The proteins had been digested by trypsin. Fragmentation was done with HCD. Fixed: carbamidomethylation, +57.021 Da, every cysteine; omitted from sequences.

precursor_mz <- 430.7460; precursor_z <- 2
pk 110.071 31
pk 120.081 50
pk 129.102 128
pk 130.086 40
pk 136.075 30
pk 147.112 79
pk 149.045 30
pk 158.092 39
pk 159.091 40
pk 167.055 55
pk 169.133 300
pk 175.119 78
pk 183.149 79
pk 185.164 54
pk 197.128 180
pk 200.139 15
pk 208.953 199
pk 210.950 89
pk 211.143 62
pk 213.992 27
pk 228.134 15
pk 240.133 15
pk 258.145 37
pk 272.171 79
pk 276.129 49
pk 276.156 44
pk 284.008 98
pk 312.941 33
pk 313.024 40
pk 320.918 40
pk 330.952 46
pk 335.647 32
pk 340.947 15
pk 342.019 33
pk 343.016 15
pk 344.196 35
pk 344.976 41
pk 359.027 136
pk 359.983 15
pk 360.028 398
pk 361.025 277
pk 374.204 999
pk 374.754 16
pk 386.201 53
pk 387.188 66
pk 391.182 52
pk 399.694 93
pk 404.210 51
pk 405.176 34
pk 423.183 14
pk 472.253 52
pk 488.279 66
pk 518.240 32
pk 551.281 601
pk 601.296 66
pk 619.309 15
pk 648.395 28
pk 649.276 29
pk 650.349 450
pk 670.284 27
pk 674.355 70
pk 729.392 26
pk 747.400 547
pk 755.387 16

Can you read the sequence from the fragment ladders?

The 2+ precursor at m/z 430.7460 corresponds to a neutral mass of 859.477 Da.

The y ladder begins at 19.018 (water plus a proton) and is read from the C-terminus:
y1 147.112: +128.094 = K
y2 276.156: +129.044 = E
y3 404.210: +128.054 = Q
y4 551.281: +147.071 = F
y5 650.349: +99.068 = V
y6 747.400: +97.051 = P
From the final y ion to the whole peptide (MH+): 113.08 = L/I

Peptide matched to the spectrum: IPVFQEK, computed mass 859.480 Da. Caveat: nothing in these steps tells L from I.

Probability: 99%
Explained peaks: 374.204 is y6++ | 551.281 is y4 | 747.400 is y6 | 650.349 is y5 | 169.133 is PV-CO internal | 197.128 is PV internal | 129.102 is y1-H2O | 183.149 is a2 | 147.112 is y1 | 387.188 is y3-NH3 | 601.296 is PVFQE internal | 211.143 is b2 | 386.201 is y3-H2O | 472.253 is PVFQ internal | 404.210 is y3 | 120.081 is immonium F | 276.156 is y2 | 130.086 is y1-NH3 | 258.145 is y2-H2O | 344.196 is PVF internal | 405.176 is FQE internal | 729.392 is y6-H2O